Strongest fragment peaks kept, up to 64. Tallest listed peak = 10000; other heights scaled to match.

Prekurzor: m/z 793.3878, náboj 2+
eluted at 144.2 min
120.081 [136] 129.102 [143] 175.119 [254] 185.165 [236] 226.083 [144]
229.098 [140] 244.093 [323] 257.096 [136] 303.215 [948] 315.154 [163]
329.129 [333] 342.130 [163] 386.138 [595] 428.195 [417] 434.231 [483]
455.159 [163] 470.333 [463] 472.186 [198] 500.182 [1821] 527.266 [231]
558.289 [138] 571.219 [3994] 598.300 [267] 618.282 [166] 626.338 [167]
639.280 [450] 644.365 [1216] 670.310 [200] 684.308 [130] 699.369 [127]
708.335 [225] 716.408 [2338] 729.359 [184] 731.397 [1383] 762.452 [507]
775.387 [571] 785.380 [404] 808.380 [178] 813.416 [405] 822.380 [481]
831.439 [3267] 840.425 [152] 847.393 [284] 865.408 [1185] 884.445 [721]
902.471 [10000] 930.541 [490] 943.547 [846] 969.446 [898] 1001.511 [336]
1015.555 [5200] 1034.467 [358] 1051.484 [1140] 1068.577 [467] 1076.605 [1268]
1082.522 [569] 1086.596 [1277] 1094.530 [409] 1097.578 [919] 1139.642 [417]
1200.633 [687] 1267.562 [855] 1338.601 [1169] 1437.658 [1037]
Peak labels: 175.12 [y1+], 226.08 [int(EN-H2O)], 229.10 [a2+], 244.09 [int(EN)], 257.10 [b2+], 303.22 [y2+], 386.14 [b3+], 472.19 [a4+], 500.18 [b4+], 571.22 [b5+], 684.31 [b6+], 716.41 [y6+], 813.42 [y7-H2O+], 831.44 [y7+], 902.47 [y8+], 1015.56 [y9+], 1068.58 [y10-H2O+], 1086.60 [y10+], 1200.63 [y11+]
Peptide: C[+39.9949]LENAIADANIDKR (75%)

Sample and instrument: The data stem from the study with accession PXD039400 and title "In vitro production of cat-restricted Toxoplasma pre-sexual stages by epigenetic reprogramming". Species listed for the study: Homo sapiens and Toxoplasma gondii RH. Digestion of the proteins employed trypsin. These spectra were measured on Q Exactive HF.